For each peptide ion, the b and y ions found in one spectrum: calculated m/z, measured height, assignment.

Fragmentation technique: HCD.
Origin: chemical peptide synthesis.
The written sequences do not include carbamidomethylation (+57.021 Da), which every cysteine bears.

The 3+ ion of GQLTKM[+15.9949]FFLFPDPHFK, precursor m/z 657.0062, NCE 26
147.113 2 y1
186.087 13 b2
264.650 1 y4^2+
294.181 5 y2
299.171 4 b3
370.690 35 y6^2+
400.219 2 b4
411.713 5 b7^2+
431.240 1 y3
444.224 21 y7^2+
485.247 14 b8^2+
528.293 80 y4
541.789 16 b9^2+
615.323 3 b10^2+
643.320 5 y5
675.349 4 b6
740.373 100 y6
785.400 3 y12^2+
822.418 12 b7
835.924 6 y13^2+
887.441 34 y7
892.466 8 y14^2+
969.486 26 b8
1000.525 17 y8
1082.570 28 b9
1147.594 1 y9
1229.639 4 b10

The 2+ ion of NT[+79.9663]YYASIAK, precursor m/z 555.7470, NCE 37
147.113 53 y1
218.150 66 y2
296.064 10 b2
331.234 21 y3
408.219 4 y7^2+
418.266 40 y4
459.128 2 b3
489.303 75 y5
652.366 100 y6
815.430 28 y7

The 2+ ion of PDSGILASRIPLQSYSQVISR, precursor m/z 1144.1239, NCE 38
175.119 20 y1
213.087 8 b2
262.151 3 y2
300.119 10 b3
357.140 15 b4
470.225 17 b5
583.309 7 b6
718.399 2 b14^2+
741.378 2 b8
852.457 3 y7
897.479 12 b9
939.489 5 y8
994.568 3 y18^2+
1010.563 10 b10
1038.084 100 y19^2+
1067.548 3 y9
1095.598 2 y20^2+
1277.685 40 y11
1390.769 12 y12

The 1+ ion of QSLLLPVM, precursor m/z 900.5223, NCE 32
216.098 13 b2
249.127 17 y2
329.182 100 b3
346.180 94 y3
442.266 71 b4
459.264 29 y4